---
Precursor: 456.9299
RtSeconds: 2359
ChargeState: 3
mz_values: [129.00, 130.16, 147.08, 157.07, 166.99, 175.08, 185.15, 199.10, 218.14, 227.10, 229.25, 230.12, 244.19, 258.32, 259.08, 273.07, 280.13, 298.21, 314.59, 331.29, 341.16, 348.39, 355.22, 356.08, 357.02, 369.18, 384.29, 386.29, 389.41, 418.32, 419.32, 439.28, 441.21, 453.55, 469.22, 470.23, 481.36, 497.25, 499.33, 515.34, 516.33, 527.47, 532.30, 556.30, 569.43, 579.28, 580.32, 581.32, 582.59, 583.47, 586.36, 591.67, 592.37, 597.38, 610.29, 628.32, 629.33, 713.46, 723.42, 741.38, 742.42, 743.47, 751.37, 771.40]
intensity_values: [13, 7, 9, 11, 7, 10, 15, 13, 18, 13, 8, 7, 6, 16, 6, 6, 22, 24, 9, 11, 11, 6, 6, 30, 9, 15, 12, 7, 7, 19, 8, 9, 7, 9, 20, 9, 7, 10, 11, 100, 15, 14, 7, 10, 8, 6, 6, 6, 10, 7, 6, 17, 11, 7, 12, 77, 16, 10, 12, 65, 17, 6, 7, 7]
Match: SGKPEEILPSLAK
Certainty: 99%
Mods: none; Calculated monoisotopic mass: 1367.7660 Da; Backbone bonds with an ion: 9 of 12; Observed mass: 1367.768 Da
Matched peaks: 147.08 y1+, 218.14 y2+, 258.32 y5++, 273.07 b3+, 314.59 b6++ or y6++, 331.29 y3+, 418.32 y4+, 499.33 b5+, 515.34 y5+, 516.33 y5+ isotope, 610.29 b6-H2O+, 628.32 b6+, 629.33 b6+ isotope, 741.38 b7+, 742.42 b7+ isotope

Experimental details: Species of origin: Arabidopsis thaliana. Sample details: treatment: CLE45 peptide; material: roots; dose: 20 nM; time: 3 h treatment; extract: anti-GFP immunoprecipitate, gel lane 15-250 kDa. Digestion enzyme: trypsin. Instrument for these spectra: Orbitrap Fusion. MS2 resolution: low (0.5 m/z tolerance).